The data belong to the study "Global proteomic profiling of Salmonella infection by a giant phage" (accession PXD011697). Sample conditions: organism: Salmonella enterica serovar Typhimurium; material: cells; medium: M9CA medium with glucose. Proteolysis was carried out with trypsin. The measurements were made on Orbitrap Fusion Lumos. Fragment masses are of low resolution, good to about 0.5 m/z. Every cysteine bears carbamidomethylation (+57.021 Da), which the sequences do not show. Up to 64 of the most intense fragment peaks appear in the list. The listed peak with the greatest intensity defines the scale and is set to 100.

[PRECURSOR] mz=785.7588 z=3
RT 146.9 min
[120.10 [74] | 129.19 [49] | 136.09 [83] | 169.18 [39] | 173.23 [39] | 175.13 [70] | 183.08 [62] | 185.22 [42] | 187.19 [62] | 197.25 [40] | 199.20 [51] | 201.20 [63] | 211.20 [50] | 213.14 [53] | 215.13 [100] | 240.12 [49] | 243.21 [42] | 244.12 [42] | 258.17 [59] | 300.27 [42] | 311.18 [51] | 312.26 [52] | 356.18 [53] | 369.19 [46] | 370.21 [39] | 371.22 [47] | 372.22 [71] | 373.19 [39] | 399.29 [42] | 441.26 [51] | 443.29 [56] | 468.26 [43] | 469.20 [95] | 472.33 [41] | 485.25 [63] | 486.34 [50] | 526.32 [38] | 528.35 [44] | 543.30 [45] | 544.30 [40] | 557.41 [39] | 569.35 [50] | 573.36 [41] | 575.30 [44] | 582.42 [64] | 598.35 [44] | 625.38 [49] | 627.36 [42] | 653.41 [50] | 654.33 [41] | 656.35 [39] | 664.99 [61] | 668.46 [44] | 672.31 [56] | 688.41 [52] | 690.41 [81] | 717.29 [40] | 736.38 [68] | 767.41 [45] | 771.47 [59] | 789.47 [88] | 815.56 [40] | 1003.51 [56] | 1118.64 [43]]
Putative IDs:
1. [Delta:H(2)C(2)]-LTDLIATLEQEVTLVDDTLAR	35%
2. other	65%
Neutral mass: 2354.255 Da
Assigned peaks:
175.13,y1
213.14,a2
356.18,b3
469.20,b4
575.30,y5
582.42,b5
627.36,b11 2+
653.41,b6
690.41,y6
789.47,y7
1003.51,y9